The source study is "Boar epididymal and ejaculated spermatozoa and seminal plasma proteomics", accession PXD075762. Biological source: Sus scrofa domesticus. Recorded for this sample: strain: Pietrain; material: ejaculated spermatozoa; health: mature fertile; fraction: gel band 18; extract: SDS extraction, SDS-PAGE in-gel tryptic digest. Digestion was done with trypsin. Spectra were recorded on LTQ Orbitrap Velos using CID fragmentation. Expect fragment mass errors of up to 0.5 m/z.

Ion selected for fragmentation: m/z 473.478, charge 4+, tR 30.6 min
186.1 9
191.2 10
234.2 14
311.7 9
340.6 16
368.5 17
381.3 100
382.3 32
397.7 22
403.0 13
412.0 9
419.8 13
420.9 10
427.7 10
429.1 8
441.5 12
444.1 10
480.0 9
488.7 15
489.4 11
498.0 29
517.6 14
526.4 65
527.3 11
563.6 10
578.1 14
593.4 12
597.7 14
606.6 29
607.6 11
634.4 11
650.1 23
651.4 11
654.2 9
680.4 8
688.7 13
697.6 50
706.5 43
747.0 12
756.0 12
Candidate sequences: {"GKEYDSC[+57.0215]IK[+57.0215]EGSVFSK": "toss-up", "GKEYDSC[+57.0215]IKE[+57.0215]GSVFSK": "long shot"}
The fragments leave the site open.
Observed mass: 1889.883 Da
What each peak is (top candidate):
186.1 b2
191.2 y3^2
234.2 y2
381.3 y3
382.3 y3 iso1
526.4 y9^2 or y13^3
593.4 b5
606.6 y10^2
634.4 b10^2
650.1 y11^2
680.4 b6
697.6 b12-H2O^2
706.5 b12^2
756.0 b13^2